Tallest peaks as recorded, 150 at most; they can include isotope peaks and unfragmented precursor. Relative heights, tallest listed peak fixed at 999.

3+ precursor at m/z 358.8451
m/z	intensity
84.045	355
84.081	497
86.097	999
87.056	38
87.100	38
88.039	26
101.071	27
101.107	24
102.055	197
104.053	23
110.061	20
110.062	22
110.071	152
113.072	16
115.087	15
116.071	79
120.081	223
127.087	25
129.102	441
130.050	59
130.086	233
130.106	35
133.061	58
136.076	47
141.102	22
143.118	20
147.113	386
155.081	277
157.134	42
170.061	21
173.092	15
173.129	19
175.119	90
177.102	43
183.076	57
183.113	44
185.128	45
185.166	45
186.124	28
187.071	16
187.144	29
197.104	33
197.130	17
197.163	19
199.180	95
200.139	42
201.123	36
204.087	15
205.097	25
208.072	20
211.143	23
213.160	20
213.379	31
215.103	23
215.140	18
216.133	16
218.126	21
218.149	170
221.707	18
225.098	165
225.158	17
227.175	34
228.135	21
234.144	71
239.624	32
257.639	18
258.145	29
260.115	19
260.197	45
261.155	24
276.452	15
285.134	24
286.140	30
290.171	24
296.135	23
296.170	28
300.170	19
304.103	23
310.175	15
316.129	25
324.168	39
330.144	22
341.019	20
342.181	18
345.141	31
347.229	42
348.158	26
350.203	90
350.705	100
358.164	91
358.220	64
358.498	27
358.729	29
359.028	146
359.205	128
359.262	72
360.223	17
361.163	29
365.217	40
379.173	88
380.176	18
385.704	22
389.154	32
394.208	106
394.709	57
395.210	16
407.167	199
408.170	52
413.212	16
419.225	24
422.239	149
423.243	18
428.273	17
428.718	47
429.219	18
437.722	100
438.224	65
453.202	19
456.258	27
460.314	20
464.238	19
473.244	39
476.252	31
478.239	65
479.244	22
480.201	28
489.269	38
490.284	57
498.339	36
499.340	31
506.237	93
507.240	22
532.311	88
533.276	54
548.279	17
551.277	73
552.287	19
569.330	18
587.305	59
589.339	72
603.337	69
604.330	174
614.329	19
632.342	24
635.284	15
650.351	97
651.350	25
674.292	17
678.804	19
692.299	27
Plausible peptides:
1. EASHVEGFAK (firm, 99%)
Modified residues: none
Precursor mass error: -0.7 ppm
Explained intensity: 45%
Bonds covered: 9 of 9
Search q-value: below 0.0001
From protein: Proline--tRNA ligase (proS, A0ABY0UNJ0)
Neutral mass: 1073.513 Da
Residues the ladder does not order: none
Explained peaks: immonium K-NH3 = 84.081, y1-H2O = 129.102, y1 = 147.113, immonium E-H2O = 84.045, y1-NH3 = 130.086, immonium F = 120.081, b4-H2O = 407.167, a1 = 102.055, y2 = 218.149, immonium H = 110.071, y4 = 422.239, y7++ = 394.208, y8++ = 437.722, y6 = 650.351, b5-H2O = 506.237, y5 = 551.277, y8++ isotope = 438.224, y7++ isotope = 394.709, b2-H2O = 183.076, y5-H2O = 533.276, b4-H2O isotope = 408.170, y8-H2O++ = 428.718, y3++ = 183.113, y2-H2O = 200.139, y3 = 365.217, y9++ = 473.244, internal SHV = 324.168, y2-NH3 = 201.123, y1-H2O isotope = 130.106, internal VEG = 286.140, b7-H2O = 692.299, y6 isotope = 651.350, y6-H2O = 632.342, immonium K = 101.107, internal ASH = 296.135, b5-H2O isotope = 507.240, y9-H2O++ = 464.238, y8-H2O++ isotope = 429.219, y4 isotope = 423.243, y7++ 2nd isotope = 395.210, b4-H2O++ = 204.087, a2 = 173.092, b6-H2O = 635.284

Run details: The sample is from Maribacter sp. MAR_2009_72. Experimental condition: strain: MAR_2009_72 (DSM 29384); material: cells; medium: HaHa_100V with 0.3 g/L casamino acids; treatment: galactose; dose: 2 g/L; time: harvest at OD600 0.25. The peptides result from digestion with trypsin. MS2 spectra: HCD, acquired on Q Exactive HF.